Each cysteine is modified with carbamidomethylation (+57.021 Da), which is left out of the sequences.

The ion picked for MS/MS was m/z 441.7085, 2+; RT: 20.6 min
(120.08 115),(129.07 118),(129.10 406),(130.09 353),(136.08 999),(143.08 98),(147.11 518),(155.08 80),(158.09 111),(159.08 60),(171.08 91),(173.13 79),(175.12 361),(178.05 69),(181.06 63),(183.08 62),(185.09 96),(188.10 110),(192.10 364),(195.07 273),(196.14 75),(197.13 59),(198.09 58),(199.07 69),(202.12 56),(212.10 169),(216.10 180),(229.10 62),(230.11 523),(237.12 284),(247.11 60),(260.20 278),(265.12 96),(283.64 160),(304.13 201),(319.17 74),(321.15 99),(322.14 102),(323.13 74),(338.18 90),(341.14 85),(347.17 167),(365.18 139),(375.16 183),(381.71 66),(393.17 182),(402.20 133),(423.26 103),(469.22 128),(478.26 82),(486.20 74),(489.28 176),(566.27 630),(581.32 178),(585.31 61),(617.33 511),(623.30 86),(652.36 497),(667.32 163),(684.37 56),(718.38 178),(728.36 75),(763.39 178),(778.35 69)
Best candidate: NTTPMYR
P(correct): 0.99
Elemental formula: C37H59N11O12S
Calculated mass: 881.4065 Da
Mass error: -4.6 ppm
Share of listed intensity explained: 28%
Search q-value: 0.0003
Protein match: Cyclin-G-associated kinase (Gak, Q99KY4)
Protein's organism: Mus musculus
Neutral mass: 881.402 Da
Order not fixed by the main ion series: N1-T2
Assigned peaks:
136.08  imm. Y
158.09  y1-NH3
175.12  y1
188.10  a2
198.09  b2-H2O
199.07  b2-NH3
216.10  b2
283.64  y4 2+
321.15  y2-NH3
338.18  y2
469.22  y3
566.27  y4
667.32  y5
Looks chimeric with: YTGAGLSGR (2+, m/z 441.22): b2 265.12, y3 319.17, b3 322.14, b4 393.17, y5 489.28, y7 617.33, y8 718.38

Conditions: The origin of the sample is Mus musculus. Recorded for this sample: material: male germ cells; fraction: fraction 2. For digestion, trypsin was used. These are HCD spectra acquired on Q Exactive HF.